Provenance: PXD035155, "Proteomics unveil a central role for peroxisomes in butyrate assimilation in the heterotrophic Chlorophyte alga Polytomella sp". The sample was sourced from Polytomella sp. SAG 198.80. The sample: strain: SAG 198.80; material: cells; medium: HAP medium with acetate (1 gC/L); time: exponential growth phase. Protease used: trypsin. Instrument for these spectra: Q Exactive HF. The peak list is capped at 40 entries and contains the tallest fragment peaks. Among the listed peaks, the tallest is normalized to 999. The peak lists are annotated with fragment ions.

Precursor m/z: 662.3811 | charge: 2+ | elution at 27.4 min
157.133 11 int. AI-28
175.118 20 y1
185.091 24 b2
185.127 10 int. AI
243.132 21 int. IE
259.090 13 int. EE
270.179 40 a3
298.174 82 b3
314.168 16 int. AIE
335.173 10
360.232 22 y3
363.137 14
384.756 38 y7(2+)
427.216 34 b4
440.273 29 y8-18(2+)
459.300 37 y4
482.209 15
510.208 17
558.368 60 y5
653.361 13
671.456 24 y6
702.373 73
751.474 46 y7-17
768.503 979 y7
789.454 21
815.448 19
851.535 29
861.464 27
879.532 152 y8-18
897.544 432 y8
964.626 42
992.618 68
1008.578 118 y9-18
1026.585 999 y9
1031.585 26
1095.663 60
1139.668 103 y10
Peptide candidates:
* [Acetyl]-AAIEEPIVVGKR - confident, 99%
Mods: acetylation on the N-terminus
Formula: C59H102N16O18
Monoisotopic mass: 1322.7558 Da
Neutral mass: 1322.748 Da
Order not shown by the fragments: A1-A2, G10-K11